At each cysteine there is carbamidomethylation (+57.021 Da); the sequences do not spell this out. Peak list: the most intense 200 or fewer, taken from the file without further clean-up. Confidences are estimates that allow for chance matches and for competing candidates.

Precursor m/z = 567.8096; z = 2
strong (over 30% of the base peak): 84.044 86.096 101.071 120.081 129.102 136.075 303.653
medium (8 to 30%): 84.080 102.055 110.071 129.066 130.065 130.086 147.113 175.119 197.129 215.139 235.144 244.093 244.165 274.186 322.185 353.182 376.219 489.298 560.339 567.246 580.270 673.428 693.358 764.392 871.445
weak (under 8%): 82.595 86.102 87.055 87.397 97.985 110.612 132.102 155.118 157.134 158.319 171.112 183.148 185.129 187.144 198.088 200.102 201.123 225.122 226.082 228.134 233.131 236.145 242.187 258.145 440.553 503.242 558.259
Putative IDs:
  QDAFLALTQK (99%)
Molecular formula: C51H83N13O16 | Monoisotopic mass: 1133.6081 Da | Share of listed intensity explained: 49% | Backbone bonds with an ion: 6 of 9 | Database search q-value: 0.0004 | Taxon: Homo sapiens | Observed mass: 1133.605 Da | Residues whose order the peaks leave open: Q1-D2, A3-F4, T8-Q9
Annotated peaks: 147.113: y1 | 376.219: y3 | 489.298: y4 | 560.339: y5 | 673.428: y6 | 244.093: b2 | 129.102: y1-H2O | 130.086: y1-NH3 | 258.145: y2-NH3 | 226.082: b2-H2O | 558.259: b5-NH3 | 101.071: a1 | 84.044: imm(Q-NH3) | 84.080: imm(K-NH3) | 86.096: imm(L/I) | 120.081: imm(F)

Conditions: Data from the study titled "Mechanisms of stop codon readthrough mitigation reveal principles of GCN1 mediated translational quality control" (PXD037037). The study's record names Caenorhabditis elegans and Homo sapiens. The sample was digested using trypsin. The mass spectrometer used was Q Exactive HF, with HCD as the fragmentation method.